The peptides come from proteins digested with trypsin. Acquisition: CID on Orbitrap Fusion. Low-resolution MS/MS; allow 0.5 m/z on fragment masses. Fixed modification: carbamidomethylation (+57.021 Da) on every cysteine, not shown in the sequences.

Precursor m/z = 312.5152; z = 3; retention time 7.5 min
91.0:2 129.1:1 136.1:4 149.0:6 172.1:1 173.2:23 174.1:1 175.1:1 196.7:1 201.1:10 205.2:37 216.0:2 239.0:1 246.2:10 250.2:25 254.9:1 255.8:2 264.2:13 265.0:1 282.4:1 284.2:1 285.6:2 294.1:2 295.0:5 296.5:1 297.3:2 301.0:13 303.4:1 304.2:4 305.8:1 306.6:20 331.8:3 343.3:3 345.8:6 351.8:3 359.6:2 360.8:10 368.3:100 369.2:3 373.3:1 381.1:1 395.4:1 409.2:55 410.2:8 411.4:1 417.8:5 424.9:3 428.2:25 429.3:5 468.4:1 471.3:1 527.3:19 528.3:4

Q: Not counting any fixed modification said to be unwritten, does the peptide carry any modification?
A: No modification to report.

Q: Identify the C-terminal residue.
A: The residue is arginine (R).

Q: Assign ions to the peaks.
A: 409.2 [y3], 205.2 [y3^2], 304.2 [y5^2], 368.3 [y7^2], 424.9 [y8^2], 201.1 [b2], 428.2 [b5], 527.3 [b6], 264.2 [b6^2], 173.2 [a2], 306.6 [precursor-H2O^3], 429.3 [b5 13C], 528.3 [b6 13C]

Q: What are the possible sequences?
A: SLGAVVFSR
ID confidence: 0.98

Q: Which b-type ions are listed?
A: b2, b5 and b6.

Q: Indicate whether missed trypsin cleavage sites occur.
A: No.

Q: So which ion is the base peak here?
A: The peak at m/z 368.3 belongs to y7^2, i.e. the last 7 residues (GAVVFSR), charge 2+.